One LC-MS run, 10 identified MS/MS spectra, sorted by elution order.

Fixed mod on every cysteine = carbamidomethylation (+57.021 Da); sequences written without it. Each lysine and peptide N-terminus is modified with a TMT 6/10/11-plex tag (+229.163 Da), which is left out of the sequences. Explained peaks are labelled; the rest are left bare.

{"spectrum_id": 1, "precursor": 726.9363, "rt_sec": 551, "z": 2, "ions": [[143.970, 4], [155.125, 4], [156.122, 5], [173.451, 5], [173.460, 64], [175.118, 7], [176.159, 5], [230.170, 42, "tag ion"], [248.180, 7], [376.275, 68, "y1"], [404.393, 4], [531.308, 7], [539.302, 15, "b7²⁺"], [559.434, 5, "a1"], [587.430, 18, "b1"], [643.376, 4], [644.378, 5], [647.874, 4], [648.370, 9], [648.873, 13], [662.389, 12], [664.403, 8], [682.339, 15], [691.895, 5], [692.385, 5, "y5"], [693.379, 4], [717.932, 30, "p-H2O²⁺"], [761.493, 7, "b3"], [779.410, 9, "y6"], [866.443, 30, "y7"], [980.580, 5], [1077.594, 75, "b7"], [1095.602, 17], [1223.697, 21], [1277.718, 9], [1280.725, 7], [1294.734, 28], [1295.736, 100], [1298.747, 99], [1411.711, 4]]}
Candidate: KSSGSGDK, probability 0.95
Theoretical neutral mass: 1451.8552 Da | Error: +1.9 ppm | Cleavages seen: 4 of 7 | Observed mass: 1451.858 Da | Order taken from the database: G4-D7

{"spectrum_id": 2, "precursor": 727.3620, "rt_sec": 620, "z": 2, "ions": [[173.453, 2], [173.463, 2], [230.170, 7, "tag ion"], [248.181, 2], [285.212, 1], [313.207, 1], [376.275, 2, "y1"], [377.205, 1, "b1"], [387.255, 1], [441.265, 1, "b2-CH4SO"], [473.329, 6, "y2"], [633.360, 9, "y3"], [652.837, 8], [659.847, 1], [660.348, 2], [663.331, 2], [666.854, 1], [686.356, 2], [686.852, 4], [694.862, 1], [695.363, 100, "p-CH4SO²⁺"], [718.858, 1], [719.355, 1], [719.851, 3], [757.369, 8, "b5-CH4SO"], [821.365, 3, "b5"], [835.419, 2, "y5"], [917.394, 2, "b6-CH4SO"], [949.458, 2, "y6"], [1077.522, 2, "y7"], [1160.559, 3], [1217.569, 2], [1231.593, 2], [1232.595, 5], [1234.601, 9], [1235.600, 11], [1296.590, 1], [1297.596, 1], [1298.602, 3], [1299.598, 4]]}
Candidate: M(ox)QNSDCPK, probability 0.90
Theoretical neutral mass: 1452.7107 Da | Error: -0.8 ppm | Cleavages seen: 6 of 7 | Protein: Probable inactive ribonuclease-like protein 13 (RNASE13, Q5GAN3) | Observed mass: 1452.709 Da | Order taken from the database: S4-D5

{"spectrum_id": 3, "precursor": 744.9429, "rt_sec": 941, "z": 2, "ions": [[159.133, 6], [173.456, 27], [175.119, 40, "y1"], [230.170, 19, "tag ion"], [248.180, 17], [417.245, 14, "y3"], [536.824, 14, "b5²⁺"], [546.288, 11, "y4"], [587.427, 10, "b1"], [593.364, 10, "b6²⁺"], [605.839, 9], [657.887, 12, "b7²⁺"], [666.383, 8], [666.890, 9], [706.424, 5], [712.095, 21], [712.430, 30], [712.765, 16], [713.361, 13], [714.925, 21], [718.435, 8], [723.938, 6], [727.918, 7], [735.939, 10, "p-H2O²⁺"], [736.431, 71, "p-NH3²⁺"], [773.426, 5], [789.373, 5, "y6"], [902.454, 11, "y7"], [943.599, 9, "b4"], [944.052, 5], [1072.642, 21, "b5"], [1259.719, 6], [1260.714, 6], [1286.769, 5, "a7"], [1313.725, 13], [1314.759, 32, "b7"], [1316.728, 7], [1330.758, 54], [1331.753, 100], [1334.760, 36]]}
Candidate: KLNEEIER, probability 0.99
Theoretical neutral mass: 1487.8713 Da | Error: -0.1 ppm | Cleavages seen: 6 of 7 | Protein: Serine/threonine-protein kinase MRCK beta (CDC42BPB, Q9Y5S2) | Observed mass: 1487.871 Da | Order taken from the database: N3-E4

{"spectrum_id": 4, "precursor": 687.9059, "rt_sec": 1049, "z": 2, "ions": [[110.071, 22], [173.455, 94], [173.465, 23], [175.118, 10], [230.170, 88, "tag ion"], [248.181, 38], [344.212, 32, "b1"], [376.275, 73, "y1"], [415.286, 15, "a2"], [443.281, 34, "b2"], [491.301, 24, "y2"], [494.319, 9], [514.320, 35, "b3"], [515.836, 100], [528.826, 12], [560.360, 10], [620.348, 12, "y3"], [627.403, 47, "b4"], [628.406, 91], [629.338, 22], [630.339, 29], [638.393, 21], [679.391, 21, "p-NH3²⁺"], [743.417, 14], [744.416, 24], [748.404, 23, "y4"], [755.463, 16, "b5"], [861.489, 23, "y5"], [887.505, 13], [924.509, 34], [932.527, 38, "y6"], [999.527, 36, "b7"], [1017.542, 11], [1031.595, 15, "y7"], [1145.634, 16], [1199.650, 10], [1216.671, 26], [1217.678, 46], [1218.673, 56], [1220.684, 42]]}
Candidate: NVALQEDK, probability 0.99
Theoretical neutral mass: 1373.7920 Da | Error: +3.8 ppm | Cleavages seen: 7 of 7 | Protein: Dynein axonemal heavy chain 10 (DNAH10, Q8IVF4) | Observed mass: 1373.797 Da | Order taken from the database: none

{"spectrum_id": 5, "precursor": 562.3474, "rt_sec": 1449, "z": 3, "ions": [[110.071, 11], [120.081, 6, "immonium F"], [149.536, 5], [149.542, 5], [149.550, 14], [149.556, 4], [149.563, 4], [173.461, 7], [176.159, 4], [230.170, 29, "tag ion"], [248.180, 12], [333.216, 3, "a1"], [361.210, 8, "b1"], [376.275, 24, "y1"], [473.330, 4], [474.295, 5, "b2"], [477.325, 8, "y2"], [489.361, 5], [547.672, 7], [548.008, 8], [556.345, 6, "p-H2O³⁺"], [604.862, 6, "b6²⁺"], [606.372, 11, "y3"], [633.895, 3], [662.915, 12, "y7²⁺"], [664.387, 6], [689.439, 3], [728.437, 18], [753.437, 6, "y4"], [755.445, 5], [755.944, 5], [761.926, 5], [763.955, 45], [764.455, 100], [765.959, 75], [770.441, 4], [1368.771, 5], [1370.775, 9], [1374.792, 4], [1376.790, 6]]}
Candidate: MLTKFETK, probability 0.99
Theoretical neutral mass: 1684.0202 Da | Error: +0.1 ppm | Cleavages seen: 6 of 7 | Protein: Coatomer subunit alpha (COPA, P53621) | Observed mass: 1684.020 Da | Order taken from the database: T3-K4

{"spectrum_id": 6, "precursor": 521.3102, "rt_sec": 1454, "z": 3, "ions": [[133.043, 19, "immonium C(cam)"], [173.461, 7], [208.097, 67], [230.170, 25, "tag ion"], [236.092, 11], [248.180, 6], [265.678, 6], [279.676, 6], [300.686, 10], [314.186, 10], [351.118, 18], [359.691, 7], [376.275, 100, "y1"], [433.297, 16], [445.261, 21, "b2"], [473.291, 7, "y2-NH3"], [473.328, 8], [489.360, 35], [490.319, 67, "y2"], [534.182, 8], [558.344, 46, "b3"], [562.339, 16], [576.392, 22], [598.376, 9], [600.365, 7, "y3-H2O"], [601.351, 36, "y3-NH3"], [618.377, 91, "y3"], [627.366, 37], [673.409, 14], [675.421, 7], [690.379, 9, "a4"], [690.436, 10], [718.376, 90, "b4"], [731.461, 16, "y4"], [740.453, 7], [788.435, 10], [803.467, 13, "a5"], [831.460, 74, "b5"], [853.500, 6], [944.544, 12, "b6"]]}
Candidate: NTLCLIQNK, probability 0.99
Theoretical neutral mass: 1560.9063 Da | Error: +1.6 ppm | Cleavages seen: 7 of 8 | Protein: Clusterin-associated protein 1 (CLUAP1, Q96AJ1) | Observed mass: 1560.909 Da | Order taken from the database: N1-T2

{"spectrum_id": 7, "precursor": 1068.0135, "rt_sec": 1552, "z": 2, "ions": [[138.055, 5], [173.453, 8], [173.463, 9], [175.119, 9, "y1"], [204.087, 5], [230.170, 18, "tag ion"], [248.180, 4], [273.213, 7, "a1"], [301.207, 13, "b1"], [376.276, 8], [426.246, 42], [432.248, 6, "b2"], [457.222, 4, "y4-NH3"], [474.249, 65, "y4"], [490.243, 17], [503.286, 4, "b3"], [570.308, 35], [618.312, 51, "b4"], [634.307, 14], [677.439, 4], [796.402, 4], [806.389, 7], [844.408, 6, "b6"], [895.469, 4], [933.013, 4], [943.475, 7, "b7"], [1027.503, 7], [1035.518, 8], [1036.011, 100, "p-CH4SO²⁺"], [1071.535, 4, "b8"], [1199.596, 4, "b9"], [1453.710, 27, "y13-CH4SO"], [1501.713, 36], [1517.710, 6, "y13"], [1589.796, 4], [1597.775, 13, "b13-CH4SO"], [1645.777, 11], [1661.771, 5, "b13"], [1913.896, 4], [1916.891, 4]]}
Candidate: AMADPEVQQIM(ox)SDPAMR, probability 0.98
Theoretical neutral mass: 2134.0060 Da | Error: +3.0 ppm | Cleavages seen: 10 of 16 | Protein: Stress-induced-phosphoprotein 1 (STIP1, P31948) | Observed mass: 2134.012 Da | Order taken from the database: P5-E6, I10-D13, P14-M16

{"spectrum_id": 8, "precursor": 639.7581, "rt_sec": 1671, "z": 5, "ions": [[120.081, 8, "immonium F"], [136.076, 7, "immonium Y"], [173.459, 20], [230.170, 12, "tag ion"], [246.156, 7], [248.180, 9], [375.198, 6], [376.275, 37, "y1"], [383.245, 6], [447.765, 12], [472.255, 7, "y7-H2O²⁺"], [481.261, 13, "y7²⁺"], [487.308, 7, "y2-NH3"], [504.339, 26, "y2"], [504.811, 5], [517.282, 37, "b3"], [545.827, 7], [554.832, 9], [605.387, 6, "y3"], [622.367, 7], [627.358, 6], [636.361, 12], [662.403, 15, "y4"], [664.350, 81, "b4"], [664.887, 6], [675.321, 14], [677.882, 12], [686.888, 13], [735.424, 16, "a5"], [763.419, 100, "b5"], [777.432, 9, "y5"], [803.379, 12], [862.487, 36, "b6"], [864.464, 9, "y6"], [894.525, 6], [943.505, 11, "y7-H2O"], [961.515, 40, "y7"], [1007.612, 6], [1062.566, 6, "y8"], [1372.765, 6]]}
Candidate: ATDFVVPGPGKVEITYTPSDGTQK, probability 0.99
Theoretical neutral mass: 3193.7479 Da | Error: +1.9 ppm | Cleavages seen: 12 of 23 | Protein: Isocitrate dehydrogenase [NADP] cytoplasmic (IDH1, O75874) | Observed mass: 3193.754 Da | Order taken from the database: A1-D3, P7-Y16

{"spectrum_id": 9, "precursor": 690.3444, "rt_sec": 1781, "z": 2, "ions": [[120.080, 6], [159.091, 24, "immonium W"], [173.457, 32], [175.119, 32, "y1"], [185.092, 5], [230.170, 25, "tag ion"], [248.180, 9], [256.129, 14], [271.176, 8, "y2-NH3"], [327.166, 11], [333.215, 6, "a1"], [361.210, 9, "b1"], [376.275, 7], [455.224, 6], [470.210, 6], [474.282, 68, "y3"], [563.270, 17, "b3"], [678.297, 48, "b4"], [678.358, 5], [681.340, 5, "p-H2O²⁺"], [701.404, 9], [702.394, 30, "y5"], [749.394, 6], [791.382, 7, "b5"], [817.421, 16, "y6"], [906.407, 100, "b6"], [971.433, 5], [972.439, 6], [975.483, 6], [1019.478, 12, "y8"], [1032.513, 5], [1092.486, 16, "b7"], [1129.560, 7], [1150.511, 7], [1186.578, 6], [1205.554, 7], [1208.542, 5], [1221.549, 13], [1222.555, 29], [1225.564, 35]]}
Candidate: MSDDIDWLR, probability 0.99
Theoretical neutral mass: 1378.6754 Da | Error: -0.8 ppm | Cleavages seen: 7 of 8 | Protein: A-kinase anchor protein 4 (AKAP4, Q5JQC9) | Observed mass: 1378.674 Da | Order taken from the database: S2-D3

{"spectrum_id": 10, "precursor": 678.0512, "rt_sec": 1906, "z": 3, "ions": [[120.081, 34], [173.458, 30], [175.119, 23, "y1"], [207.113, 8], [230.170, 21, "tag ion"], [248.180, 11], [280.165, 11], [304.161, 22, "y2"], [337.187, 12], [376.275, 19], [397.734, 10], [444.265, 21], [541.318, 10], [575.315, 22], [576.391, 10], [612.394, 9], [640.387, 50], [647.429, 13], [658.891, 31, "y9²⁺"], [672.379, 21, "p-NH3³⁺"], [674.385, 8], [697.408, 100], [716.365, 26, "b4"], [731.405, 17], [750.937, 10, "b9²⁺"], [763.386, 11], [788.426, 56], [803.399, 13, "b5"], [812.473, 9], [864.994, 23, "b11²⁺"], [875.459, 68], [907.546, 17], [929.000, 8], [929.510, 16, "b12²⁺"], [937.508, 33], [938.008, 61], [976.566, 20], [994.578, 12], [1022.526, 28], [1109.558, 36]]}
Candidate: EEIDSILNKVEER, probability 0.90
Theoretical neutral mass: 2031.1254 Da | Error: +3.1 ppm | Cleavages seen: 5 of 12 | Protein: Spermine synthase (SMS, P52788) | Observed mass: 2031.132 Da | Order taken from the database: E1-D4, I6-K9, V10-E11

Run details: Sample: Homo sapiens. The sample: material: sperm from semen; clinical group: normal. Proteins were digested with trypsin. Mass spectrometer Orbitrap Fusion, fragmentation HCD.